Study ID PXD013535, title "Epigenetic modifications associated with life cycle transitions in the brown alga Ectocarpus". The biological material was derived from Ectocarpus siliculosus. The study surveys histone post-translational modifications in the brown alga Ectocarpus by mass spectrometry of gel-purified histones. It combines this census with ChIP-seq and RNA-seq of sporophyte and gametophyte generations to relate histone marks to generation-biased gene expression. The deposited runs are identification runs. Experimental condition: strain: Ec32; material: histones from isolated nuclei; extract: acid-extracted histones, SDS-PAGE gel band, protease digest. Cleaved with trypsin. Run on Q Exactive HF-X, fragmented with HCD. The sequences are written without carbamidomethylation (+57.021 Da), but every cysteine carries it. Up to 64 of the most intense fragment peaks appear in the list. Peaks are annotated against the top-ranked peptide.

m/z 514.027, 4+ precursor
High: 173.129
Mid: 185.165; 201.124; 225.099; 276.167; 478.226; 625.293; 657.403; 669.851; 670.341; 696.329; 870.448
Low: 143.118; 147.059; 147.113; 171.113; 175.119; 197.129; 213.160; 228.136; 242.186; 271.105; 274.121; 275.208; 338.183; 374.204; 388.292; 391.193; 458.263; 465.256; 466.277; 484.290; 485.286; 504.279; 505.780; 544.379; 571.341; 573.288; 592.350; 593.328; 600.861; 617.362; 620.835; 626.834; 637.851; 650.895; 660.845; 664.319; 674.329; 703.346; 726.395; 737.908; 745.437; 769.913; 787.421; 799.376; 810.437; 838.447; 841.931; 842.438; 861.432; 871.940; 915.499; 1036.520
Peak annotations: [(147.113, "y_1"), (173.129, "a_2"), (201.124, "b_2"), (228.136, "int. IGG"), (275.208, "y_2"), (388.292, "y_3"), (544.379, "y_5"), (637.851, "y_12-64^2"), (660.845, "y_12-18^2"), (669.851, "y_12^2"), (726.395, "y_13^2"), (737.908, "y_14-64^2"), (769.913, "y_14^2"), (838.447, "y_17-64^2"), (841.931, "y_16^2"), (842.438, "y_16^2 iso1"), (861.432, "y_17-18^2"), (870.448, "y_17^2")]
Peptide matches:
* SLIGGSSLSSKDTM(+15.99)EGVLKK	0.99
Modified residues: oxidation on M14
Molecular formula: C86H153N23O32S
Theoretical neutral mass: 2052.0773 Da
Explained intensity: 42%
Species: Ectocarpus siliculosus
Measured neutral mass: 2052.079 Da
Residues the ladder does not order: S1-L2, G5-S6, S9-E15, G16-V17